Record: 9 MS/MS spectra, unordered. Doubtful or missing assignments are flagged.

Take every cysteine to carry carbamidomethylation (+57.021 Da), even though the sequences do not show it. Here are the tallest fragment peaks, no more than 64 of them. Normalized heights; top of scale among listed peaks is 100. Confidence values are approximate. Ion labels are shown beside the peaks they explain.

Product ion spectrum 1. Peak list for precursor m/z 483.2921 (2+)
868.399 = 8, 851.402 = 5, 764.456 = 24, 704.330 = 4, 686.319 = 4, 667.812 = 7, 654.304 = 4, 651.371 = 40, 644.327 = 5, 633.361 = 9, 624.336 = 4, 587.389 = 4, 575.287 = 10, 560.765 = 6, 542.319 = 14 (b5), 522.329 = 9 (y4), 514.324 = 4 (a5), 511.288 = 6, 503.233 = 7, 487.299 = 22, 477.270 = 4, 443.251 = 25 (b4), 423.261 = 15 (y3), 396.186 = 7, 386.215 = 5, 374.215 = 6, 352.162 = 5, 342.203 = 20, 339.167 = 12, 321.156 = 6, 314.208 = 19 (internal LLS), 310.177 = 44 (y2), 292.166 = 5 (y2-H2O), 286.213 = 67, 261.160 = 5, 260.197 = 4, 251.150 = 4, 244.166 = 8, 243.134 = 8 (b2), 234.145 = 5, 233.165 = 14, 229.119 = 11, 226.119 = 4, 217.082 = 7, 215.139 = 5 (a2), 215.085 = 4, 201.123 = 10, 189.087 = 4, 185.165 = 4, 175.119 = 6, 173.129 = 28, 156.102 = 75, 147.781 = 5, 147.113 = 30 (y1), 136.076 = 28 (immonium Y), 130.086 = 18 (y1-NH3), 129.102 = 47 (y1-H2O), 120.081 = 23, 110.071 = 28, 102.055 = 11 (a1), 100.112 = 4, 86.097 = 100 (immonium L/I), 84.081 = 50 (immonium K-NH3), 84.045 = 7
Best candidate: [Acetyl]-SLLSVIYK with an M+1 precursor - 0.99
Monoisotopic mass: 963.5641 Da

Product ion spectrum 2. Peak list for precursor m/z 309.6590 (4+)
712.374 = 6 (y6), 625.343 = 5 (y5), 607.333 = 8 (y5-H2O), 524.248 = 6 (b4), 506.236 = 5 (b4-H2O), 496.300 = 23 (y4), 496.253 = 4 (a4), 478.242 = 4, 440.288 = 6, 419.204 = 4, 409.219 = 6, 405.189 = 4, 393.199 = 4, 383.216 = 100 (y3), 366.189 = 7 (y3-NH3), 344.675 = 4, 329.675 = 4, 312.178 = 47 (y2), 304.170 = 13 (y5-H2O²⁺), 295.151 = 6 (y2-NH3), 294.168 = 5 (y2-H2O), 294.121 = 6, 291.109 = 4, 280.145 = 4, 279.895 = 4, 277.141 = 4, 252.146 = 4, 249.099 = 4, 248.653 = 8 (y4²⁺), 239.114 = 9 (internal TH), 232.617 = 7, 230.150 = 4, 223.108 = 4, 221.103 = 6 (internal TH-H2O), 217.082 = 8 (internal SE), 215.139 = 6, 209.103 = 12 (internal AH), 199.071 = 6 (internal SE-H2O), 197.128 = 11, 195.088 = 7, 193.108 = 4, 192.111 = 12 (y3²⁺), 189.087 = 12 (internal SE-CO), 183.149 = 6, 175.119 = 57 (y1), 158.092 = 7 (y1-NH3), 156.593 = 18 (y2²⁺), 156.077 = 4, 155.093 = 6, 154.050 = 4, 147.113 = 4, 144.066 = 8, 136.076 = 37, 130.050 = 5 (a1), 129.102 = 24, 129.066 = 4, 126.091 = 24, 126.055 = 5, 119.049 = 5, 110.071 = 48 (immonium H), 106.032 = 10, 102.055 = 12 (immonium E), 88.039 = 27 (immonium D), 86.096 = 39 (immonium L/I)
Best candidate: [Acetyl]-DTHKSEIAHR - 0.99
Monoisotopic mass: 1234.6054 Da

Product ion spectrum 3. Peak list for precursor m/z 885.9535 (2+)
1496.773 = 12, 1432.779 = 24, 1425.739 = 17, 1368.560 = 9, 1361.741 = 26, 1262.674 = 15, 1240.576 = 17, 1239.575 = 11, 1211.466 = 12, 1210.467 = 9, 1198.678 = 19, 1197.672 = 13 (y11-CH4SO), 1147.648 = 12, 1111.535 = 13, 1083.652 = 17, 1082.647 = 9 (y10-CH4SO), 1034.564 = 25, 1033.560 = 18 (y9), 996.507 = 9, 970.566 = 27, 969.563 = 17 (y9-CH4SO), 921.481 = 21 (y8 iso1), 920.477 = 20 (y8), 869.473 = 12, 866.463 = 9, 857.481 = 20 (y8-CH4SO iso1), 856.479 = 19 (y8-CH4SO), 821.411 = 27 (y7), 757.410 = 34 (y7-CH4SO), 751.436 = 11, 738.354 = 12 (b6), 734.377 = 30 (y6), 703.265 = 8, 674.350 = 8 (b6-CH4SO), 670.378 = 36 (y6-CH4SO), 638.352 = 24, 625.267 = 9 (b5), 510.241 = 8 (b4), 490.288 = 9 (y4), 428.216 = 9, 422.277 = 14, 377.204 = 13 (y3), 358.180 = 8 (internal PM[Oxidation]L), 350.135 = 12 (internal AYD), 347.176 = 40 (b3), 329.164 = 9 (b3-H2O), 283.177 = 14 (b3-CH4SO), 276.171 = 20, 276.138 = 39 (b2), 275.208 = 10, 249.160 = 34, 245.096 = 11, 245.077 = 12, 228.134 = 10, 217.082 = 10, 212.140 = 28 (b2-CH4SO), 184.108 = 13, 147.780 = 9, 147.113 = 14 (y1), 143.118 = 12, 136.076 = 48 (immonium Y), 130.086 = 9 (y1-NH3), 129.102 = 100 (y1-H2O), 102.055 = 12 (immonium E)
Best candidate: M[Oxidation]KAYDIIVSPM[Oxidation]LTEK - 0.99
Monoisotopic mass: 1769.8943 Da

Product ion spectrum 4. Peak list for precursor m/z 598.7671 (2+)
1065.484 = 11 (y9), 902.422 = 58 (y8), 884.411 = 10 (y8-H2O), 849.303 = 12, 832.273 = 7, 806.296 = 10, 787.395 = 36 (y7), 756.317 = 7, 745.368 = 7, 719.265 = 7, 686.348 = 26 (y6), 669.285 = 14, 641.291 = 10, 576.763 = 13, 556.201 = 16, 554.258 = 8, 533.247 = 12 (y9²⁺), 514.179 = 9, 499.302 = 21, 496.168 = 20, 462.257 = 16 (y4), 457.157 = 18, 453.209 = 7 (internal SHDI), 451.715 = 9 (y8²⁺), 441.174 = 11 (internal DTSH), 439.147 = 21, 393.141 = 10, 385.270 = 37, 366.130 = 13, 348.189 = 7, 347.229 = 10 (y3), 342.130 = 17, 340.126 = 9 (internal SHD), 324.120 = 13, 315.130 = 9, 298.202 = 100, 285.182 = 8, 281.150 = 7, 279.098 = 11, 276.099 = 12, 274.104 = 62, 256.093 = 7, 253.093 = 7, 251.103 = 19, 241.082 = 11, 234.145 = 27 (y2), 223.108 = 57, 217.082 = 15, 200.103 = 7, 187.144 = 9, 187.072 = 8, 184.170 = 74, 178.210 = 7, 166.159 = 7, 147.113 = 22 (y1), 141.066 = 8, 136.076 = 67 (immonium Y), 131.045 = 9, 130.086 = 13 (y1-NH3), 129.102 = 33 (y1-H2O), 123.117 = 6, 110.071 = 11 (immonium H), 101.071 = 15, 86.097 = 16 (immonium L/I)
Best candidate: [Acetyl]-SYDTSHDISK with an M+2 precursor - 0.90
Monoisotopic mass: 1193.5200 Da

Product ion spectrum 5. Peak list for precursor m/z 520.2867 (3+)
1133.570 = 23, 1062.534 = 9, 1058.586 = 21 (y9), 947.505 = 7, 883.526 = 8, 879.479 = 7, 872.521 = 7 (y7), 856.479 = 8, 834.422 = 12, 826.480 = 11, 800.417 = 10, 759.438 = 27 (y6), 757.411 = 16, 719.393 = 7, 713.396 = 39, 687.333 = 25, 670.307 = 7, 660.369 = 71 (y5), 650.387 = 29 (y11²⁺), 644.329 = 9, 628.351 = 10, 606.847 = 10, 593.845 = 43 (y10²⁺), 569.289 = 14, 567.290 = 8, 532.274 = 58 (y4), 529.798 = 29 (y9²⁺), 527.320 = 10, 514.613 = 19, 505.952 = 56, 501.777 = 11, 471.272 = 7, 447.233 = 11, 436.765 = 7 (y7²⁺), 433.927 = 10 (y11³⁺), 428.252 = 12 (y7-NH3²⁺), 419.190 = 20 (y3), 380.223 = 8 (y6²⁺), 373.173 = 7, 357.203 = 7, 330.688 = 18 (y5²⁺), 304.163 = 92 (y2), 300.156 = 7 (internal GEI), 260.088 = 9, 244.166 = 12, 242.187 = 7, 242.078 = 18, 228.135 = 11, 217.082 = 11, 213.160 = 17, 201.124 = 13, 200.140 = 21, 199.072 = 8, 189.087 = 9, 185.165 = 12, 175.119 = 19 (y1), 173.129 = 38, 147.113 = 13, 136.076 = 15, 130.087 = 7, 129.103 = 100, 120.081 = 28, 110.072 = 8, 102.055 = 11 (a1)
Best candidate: [Acetyl]-SELKGEIVKLDER with an M+1 precursor - 0.99
Monoisotopic mass: 1556.8410 Da

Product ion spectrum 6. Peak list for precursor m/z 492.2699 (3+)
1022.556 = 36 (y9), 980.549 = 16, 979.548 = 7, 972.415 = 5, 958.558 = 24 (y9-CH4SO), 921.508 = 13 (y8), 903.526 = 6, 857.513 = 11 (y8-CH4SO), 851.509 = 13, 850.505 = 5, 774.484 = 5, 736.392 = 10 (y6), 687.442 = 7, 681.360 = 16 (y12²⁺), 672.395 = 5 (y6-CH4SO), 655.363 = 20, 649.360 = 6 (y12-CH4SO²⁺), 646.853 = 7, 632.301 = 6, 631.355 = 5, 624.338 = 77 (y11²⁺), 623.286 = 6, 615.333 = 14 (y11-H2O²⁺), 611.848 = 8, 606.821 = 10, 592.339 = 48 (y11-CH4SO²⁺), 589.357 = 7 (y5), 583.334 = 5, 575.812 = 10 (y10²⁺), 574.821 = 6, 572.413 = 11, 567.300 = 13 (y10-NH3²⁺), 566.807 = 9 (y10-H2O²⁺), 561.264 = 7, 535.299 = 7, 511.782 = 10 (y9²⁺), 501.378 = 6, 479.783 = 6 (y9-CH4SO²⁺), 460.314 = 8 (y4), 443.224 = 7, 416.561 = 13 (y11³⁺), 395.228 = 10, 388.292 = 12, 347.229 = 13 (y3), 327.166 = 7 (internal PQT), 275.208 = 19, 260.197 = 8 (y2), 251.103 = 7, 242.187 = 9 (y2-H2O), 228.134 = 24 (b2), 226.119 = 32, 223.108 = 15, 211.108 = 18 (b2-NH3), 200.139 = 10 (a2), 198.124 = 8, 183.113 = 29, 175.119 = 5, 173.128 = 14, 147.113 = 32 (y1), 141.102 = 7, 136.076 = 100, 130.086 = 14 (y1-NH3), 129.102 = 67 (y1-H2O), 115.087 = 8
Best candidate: INPQTGKM[Oxidation]ELSLK - 0.99
Monoisotopic mass: 1473.7861 Da

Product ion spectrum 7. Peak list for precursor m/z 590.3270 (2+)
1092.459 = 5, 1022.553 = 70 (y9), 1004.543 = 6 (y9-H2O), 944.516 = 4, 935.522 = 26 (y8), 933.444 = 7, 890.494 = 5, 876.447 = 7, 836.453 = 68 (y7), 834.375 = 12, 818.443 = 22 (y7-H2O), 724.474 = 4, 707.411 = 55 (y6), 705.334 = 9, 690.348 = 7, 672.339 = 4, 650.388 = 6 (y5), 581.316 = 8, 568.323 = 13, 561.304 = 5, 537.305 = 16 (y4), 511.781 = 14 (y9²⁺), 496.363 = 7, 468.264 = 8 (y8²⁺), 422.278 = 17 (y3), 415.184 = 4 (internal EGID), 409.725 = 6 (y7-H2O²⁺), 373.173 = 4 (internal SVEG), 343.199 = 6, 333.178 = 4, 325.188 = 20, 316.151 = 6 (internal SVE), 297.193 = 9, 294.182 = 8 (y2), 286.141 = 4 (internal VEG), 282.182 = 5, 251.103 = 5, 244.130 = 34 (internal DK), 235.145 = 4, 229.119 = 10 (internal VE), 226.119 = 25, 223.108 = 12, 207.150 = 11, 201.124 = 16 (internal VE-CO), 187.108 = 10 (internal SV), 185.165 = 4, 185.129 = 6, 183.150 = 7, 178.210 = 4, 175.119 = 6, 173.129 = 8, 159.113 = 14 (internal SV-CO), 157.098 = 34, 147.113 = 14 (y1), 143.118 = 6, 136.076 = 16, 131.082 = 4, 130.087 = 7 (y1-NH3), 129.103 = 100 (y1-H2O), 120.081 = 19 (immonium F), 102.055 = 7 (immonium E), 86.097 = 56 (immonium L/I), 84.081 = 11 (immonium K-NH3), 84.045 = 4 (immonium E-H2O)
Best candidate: [Acetyl]-ISVEGIDKFK with an M+2 precursor - 0.90
Monoisotopic mass: 1176.6390 Da

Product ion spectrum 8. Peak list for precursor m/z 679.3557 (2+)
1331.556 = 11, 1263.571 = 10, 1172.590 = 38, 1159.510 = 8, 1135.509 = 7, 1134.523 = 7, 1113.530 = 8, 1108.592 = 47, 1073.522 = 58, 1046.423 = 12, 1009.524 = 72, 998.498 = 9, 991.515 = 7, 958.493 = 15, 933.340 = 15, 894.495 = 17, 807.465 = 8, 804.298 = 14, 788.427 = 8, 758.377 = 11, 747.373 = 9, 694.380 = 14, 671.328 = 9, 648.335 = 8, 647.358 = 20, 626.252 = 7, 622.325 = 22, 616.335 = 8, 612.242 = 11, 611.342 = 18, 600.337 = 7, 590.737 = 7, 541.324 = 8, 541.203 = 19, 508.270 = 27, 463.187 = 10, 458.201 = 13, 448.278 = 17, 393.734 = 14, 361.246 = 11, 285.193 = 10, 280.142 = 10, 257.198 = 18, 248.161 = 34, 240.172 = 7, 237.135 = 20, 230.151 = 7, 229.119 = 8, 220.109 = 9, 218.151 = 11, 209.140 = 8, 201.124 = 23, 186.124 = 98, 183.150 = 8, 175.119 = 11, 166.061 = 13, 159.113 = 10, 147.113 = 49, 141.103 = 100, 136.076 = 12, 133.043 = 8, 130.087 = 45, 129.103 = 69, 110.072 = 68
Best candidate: not identified

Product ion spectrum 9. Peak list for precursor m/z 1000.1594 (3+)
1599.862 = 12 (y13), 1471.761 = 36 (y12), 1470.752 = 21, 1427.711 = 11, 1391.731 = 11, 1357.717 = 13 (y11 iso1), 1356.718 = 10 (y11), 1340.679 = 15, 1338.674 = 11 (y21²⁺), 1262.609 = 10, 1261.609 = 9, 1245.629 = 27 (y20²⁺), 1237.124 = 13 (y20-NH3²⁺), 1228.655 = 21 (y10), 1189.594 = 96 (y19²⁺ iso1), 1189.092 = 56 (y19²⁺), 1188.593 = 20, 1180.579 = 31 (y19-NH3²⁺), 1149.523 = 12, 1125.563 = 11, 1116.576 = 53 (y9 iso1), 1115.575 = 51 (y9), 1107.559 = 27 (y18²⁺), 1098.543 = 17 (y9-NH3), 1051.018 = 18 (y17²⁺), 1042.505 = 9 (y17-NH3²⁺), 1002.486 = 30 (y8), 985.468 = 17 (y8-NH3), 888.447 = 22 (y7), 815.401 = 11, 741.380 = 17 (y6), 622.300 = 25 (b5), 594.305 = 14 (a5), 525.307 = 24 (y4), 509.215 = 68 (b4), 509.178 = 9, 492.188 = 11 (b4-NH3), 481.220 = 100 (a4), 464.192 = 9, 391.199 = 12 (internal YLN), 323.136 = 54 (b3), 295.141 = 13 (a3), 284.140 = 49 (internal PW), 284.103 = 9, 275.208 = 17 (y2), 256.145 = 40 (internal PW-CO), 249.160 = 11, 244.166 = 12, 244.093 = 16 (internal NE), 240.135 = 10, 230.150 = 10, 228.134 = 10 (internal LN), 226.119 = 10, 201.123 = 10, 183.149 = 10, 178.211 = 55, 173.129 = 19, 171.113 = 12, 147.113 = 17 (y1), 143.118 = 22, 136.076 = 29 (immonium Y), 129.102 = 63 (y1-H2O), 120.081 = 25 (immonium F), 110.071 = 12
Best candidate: [Gln->pyro-Glu]-QNPWIYLNEEEKN[Deamidated]QILNFSESYKK - 0.70 or [Gln->pyro-Glu]-QNPWIYLN[Deamidated]EEEKNQILNFSESYKK - 0.15 or [Gln->pyro-Glu]-QNPWIYLNEEEKNQ[Deamidated]ILNFSESYKK - 0.10
Same sequence; the site is what is uncertain.

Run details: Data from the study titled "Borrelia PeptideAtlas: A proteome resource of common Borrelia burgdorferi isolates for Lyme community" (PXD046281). Organism(s): Borreliella burgdorferi. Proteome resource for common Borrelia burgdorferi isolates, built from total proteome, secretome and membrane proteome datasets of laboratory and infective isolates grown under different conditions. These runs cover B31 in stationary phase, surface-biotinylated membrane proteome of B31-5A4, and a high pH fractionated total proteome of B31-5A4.